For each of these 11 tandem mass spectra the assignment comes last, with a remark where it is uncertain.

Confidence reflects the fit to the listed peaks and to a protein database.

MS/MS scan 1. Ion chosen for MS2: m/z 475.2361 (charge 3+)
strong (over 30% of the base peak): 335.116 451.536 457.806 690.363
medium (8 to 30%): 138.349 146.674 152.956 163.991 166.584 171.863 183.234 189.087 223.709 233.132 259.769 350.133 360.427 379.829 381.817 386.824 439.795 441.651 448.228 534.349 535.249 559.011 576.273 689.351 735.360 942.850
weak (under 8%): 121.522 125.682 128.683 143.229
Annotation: no assignments
Plausible peptides: no peptide assigned
Neutral mass: 1422.686 Da

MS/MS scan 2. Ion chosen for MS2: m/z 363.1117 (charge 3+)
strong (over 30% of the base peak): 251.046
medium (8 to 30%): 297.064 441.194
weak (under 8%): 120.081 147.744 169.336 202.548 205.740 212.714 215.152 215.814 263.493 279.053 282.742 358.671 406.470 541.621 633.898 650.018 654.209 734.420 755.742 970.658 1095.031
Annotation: no assignments
Plausible peptides: unidentified
Neutral mass: 1086.313 Da

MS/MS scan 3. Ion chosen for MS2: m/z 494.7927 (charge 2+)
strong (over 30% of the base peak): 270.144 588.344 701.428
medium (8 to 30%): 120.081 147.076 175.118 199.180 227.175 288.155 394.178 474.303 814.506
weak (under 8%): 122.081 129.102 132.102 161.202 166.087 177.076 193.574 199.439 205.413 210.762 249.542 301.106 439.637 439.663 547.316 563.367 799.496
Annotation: y1 +R (175.118), y4 +SLV (474.303), y5 +N (588.344), y6 +L (701.428), y7 +L (814.506), b3 +SSL (288.155), b3-18 (270.144), a2 (147.076), int(LL-28) (199.180), int(LL) (227.175)
Plausible peptides:
#1 SSLLNSLVR (fairly high)
Calculated monoisotopic mass: 987.5713 Da; Error: -0.5 ppm; Bonds covered: 5 of 8; Neutral mass: 987.571 Da

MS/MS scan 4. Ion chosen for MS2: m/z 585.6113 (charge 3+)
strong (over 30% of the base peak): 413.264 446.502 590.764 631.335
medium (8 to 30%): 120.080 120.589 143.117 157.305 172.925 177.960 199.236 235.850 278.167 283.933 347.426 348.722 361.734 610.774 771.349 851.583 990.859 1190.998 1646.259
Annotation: y5 (631.335)
Plausible peptides:
#1 DYSQDTQGTKQENIK (low)
Neutral mass: 1753.812 Da

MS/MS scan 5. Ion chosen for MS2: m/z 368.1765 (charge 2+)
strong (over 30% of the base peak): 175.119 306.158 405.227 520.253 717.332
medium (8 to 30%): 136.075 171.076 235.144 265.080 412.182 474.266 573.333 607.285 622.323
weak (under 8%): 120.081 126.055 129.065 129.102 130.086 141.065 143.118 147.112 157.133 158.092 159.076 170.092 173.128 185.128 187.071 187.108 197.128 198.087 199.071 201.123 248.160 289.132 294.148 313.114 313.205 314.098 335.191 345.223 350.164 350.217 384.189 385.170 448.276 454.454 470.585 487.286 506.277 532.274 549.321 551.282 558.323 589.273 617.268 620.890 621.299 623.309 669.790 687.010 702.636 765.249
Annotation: no assignments
Plausible peptides: unassigned
Neutral mass: 734.338 Da

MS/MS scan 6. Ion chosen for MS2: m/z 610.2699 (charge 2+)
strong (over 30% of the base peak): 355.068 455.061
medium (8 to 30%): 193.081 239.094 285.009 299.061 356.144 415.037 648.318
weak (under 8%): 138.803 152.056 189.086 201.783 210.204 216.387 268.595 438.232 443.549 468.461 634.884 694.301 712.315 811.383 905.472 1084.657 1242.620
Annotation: y2 +SS (193.081), y7 (648.318), a2 (189.086)
Plausible peptides:
#1 SEPEEPASTVSS (low)
Neutral mass: 1218.525 Da

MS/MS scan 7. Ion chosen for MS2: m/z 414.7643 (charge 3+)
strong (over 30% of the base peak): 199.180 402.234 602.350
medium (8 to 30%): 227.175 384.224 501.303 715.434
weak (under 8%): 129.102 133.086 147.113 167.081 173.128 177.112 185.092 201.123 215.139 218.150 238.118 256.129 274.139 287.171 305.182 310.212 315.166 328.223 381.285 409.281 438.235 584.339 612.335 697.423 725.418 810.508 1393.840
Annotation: no assignments
Plausible peptides: no reliable match
Neutral mass: 1241.271 Da

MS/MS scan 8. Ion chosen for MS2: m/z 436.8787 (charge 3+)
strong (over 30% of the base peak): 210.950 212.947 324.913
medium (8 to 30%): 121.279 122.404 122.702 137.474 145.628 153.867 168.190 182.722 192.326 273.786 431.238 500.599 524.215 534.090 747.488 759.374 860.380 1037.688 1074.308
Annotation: no assignments
Plausible peptides: unassigned
Neutral mass: 1307.614 Da

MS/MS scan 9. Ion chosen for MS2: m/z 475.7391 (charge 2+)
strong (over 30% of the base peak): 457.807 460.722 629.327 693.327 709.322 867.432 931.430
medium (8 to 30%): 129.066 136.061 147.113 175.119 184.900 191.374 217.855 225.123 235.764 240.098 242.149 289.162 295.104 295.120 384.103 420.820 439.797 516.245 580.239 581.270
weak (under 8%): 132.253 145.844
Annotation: no assignments
Plausible peptides: none found
Neutral mass: 949.464 Da

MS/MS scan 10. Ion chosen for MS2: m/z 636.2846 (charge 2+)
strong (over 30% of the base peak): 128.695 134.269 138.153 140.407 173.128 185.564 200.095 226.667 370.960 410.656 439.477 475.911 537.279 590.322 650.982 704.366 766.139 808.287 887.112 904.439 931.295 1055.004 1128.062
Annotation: no assignments
Plausible peptides: no confident match
Neutral mass: 1270.555 Da

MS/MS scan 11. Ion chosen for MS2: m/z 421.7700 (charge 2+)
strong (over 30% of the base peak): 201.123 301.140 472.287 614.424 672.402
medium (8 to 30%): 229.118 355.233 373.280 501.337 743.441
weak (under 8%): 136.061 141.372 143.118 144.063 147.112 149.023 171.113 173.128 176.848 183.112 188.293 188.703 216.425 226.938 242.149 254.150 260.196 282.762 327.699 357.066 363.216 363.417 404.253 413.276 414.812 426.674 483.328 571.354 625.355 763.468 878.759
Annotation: no assignments
Plausible peptides: no peptide assigned
Neutral mass: 841.525 Da

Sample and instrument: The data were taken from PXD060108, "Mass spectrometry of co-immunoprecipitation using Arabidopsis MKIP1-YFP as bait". The biological material was derived from Arabidopsis thaliana. The sample was digested using trypsin. Instrument = Q Exactive. Processing: isotope clusters collapsed and converted to charge 1; other peaks left as measured.